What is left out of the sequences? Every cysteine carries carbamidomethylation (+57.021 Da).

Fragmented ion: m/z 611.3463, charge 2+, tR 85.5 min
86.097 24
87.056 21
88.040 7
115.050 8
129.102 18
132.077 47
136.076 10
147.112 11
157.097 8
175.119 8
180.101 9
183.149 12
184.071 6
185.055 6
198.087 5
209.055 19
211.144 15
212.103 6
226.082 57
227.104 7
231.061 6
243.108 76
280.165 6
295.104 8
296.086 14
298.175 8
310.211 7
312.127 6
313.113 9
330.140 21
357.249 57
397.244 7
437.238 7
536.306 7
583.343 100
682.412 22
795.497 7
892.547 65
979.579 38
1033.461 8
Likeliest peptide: NQSPIVPEPLK
Confidence in the match: 0.99
Mods: none | Monoisotopic mass: 1220.6765 Da | Mass error: +1.3 ppm | Share of listed intensity explained: 78% | Cleavages seen: 7 of 10 | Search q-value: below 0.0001 | Residues whose order the peaks leave open: N1-Q2, P7-E8, P9-L10
Labelled peaks:
y5 583.343
b2 243.108
y8 892.547
y3 357.249
b2-NH3 226.082
y9 979.579
immonium L/I 86.097
y6 682.412
a1 87.056
b3 330.140
y1-H2O 129.102
internal PI 211.144
internal PI-CO 183.149
y1 147.112
b3-NH3 313.113
internal SPI 298.175
internal PE 227.104
internal SPIV 397.244
internal PIV 310.211
internal PEPL 437.238
y7 795.497
internal PIVPE 536.306
internal SPI-H2O 280.165
b3-H2O 312.127

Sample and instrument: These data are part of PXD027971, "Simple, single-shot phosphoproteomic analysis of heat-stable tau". Species listed for the study: Macaca mulatta and Rattus norvegicus. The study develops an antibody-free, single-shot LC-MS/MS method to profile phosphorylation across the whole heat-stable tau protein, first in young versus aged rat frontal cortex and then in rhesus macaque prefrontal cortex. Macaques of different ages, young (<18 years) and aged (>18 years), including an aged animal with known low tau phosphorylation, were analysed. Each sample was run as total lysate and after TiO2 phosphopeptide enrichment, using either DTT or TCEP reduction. The protein sample was treated with trypsin for digestion. The experiment used Q Exactive as its mass spectrometer.